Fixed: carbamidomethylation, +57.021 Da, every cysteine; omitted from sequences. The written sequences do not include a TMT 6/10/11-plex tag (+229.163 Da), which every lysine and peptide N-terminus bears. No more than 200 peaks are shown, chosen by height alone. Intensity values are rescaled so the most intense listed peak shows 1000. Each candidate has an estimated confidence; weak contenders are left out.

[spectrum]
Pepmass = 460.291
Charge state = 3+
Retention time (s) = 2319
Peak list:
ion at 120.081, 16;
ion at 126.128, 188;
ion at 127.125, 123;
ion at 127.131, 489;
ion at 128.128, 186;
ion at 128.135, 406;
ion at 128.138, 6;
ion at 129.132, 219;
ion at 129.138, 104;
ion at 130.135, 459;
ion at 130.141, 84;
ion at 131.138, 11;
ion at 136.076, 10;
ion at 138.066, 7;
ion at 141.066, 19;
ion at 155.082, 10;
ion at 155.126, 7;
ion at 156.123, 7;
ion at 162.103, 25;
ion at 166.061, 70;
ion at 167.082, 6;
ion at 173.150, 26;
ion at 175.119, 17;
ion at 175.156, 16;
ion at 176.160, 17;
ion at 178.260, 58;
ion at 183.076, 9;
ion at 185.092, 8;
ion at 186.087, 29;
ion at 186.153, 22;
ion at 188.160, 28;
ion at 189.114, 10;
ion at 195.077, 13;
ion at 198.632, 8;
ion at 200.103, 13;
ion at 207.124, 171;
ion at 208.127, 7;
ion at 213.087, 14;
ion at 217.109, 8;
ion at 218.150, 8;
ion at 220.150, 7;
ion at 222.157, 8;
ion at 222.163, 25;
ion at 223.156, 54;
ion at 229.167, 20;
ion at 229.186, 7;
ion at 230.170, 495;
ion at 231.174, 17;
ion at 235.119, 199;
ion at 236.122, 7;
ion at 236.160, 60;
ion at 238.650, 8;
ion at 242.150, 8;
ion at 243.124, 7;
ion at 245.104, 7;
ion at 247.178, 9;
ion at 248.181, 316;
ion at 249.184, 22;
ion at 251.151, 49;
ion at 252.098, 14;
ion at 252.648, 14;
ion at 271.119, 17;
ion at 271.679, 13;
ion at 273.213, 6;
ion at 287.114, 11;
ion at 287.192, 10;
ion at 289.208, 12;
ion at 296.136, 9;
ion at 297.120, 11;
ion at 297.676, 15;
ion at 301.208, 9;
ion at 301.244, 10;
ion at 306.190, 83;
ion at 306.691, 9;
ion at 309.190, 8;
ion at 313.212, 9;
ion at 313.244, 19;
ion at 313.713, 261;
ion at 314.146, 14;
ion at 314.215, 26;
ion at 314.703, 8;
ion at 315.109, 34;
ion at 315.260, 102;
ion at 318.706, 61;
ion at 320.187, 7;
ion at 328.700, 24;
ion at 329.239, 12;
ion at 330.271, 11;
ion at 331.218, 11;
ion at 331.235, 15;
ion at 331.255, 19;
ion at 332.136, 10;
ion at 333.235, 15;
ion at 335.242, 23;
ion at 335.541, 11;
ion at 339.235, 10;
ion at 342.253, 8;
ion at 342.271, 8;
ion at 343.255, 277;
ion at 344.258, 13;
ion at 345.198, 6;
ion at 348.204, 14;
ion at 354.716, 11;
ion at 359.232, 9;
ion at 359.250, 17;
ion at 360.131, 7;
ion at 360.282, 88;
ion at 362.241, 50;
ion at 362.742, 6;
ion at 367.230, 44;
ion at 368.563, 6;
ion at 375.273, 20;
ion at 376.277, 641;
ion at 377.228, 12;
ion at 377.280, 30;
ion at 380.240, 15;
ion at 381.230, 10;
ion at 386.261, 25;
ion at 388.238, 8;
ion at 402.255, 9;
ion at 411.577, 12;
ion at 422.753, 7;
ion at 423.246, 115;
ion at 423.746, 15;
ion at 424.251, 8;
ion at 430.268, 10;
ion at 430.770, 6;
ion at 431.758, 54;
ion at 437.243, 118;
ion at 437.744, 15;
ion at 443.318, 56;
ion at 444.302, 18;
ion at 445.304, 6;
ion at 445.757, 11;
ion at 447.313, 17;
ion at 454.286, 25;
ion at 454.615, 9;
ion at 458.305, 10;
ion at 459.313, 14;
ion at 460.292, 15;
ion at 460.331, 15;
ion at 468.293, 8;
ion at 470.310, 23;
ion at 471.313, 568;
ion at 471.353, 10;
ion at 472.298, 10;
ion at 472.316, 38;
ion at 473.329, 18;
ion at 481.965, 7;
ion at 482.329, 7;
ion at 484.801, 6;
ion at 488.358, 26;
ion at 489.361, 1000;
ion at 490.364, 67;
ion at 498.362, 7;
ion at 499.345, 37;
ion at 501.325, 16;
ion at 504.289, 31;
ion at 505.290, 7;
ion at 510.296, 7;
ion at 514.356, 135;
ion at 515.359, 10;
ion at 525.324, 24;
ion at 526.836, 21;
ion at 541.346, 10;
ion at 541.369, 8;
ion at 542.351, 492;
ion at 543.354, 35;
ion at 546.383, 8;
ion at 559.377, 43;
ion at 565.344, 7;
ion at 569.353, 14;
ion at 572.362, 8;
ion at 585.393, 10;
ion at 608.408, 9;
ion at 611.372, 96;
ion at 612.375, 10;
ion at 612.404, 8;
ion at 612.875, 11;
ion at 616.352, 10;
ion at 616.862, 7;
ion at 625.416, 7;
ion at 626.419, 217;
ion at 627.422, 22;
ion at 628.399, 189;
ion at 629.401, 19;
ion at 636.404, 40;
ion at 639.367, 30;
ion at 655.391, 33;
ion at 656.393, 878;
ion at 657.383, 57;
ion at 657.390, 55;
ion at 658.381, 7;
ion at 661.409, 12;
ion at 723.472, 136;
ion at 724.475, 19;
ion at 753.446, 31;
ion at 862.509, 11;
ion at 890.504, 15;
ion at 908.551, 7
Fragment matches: 376.277 y(1) +K, 489.361 y(2) +L, 626.419 y(3) +H, 313.713 y(3) 2+, 723.472 y(4) +P, 362.241 y(4) 2+, 908.551 y(6) +AN, 343.255 b(1) +L, 471.313 b(2) +Q, 542.351 b(3) +A, 656.393 b(4) +N, 753.446 b(5) +P, 890.504 b(6) +H, 445.757 b(6) 2+, 359.250 y(1)-NH3, 471.353 y(2)-H2O, 608.408 y(3)-H2O, 510.296 y(7)-NH3 2+, 525.324 b(3)-NH3, 639.367 b(4)-NH3, 437.243 b(6)-NH3 2+, 315.260 a(1), 443.318 a(2), 514.356 a(3), 628.399 a(4), 862.509 a(6), 454.286 prec-H2O 3+, 454.615 prec-NH3 3+, 460.292 prec 3+, 186.087 int. AN, 200.103 int. QA, 207.124 int. PH-CO, 223.156 int. HL-CO, 235.119 int. PH, 251.151 int. HL, 314.146 int. QAN, 348.204 int. PHL, 230.170 whole tag, 126.128 tag reporter, 127.125 tag reporter, 127.131 tag reporter, 128.128 tag reporter, 128.135 tag reporter, 128.138 tag reporter, 129.132 tag reporter, 129.138 tag reporter, 130.135 tag reporter, 130.141 tag reporter, 131.138 tag reporter, 208.127 int. PH-CO iso1, 231.174 whole tag iso1, 236.122 int. PH iso1, 314.215 y(3) 2+ iso1, 344.258 b(1) iso1, 362.742 y(4) 2+ iso1, 377.280 y(1) iso1, 437.744 b(6)-NH3 2+ iso1, 472.316 b(2) iso1, 490.364 y(2) iso1, 515.359 a(3) iso1, 543.354 b(3) iso1, 627.422 y(3) iso1, 629.401 a(4) iso1, 724.475 y(4) iso1
Possible peptides:
1. LQANPHLK (prob. 99%)
Modifications: only the fixed ones; Theoretical neutral mass: 1377.8498 Da; Share of listed intensity explained: 76%; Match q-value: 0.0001; Measured neutral mass: 1377.851 Da; Stretches of unproven order: none

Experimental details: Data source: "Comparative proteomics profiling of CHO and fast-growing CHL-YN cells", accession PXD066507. Sample organism: Cricetulus griseus. Sample conditions: tmt channels: CHO-K1-IgG cells, CHL-YN-IgG cells, lung tissue (triplicates); fraction: 24. Proteolysis: trypsin. The instrument in this experiment was Orbitrap Fusion Lumos; ions were fragmented by HCD.